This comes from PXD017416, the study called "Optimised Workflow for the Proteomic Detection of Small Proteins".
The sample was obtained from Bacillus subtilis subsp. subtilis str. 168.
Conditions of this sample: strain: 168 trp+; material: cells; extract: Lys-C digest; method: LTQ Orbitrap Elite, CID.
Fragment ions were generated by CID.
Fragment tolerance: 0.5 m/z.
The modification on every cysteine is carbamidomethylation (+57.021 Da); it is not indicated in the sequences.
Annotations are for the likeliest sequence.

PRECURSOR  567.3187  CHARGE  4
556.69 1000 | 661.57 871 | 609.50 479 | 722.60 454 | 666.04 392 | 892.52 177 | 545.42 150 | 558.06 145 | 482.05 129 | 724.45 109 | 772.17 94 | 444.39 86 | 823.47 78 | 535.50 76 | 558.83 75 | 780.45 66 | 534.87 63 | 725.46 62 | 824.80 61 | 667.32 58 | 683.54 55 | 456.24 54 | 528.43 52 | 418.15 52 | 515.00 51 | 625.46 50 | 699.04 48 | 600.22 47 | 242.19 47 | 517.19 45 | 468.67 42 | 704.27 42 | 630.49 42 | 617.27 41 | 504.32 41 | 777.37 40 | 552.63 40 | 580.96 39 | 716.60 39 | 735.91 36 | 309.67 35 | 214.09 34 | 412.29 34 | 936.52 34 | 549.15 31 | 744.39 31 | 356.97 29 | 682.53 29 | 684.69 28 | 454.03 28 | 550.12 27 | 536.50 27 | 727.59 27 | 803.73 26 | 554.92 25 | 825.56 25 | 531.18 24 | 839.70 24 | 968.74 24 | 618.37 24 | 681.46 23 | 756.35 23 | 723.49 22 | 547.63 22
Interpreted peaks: 444.39 y12+++; 482.05 y13+++; 609.50 y11++; 625.46 b5; 661.57 y18+++; 666.04 y12++; 722.60 y13++; 724.45 b6; 725.46 b6 M+1; 772.17 y14++; 823.47 b7; 936.52 b8
Possible sequences:
- [Carbamyl]-IKPENVVIIGARSLDEGERK (0.65)
Measured neutral mass: 2265.246 Da